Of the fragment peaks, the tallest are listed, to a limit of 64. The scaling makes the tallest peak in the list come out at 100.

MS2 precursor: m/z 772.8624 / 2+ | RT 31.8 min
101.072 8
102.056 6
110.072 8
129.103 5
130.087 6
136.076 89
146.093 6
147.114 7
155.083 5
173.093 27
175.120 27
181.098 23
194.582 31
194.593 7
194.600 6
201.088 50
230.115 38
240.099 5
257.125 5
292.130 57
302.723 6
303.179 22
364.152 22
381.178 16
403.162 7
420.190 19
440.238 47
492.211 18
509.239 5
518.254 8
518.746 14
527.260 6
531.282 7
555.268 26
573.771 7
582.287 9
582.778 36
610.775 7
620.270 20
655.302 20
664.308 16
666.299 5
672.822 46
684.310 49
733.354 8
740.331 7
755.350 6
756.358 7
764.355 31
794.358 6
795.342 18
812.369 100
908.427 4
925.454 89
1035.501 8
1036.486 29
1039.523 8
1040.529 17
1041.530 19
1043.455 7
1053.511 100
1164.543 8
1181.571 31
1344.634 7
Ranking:
#1 AEYQQLQEDHQR, probability 99%
Formula: C64H97N21O24; Theoretical neutral mass: 1543.7015 Da; Bonds covered: 10 of 11; From protein: Periplakin (PPL, O60437); Position in protein: 1068-1079; Organism: Homo sapiens
Fragment matches: y1 (175.12), y2 (303.18), y3 (440.24), y4 (555.27), y5 (684.31), y6 (812.37), y7 (925.45), y8 (1053.51), y8^2+ (527.26), y9 (1181.57), y10 (1344.63), y10^2+ (672.82), b2 (201.09), b3 (364.15), b4 (492.21), b5 (620.27), b6 (733.35), y5-18 (666.30), y6-18 (794.36), y6-17 (795.34), y7-17 (908.43), y8-18 (1035.50), y8-17 (1036.49), y8-18^2+ (518.25), y8-17^2+ (518.75), y9-17 (1164.54), y9-18^2+ (582.29), y9-17^2+ (582.78), y10-17^2+ (664.31), a2 (173.09), parent-17^2+ (764.36), int(QQ) (257.13), int(YQ) (292.13), int(YQQ) (420.19), Imm-Q (101.07), Imm-E (102.06), Imm-H (110.07), Imm-Y (136.08)

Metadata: The sample originates from Homo sapiens. Peptides were fragmented with HCD.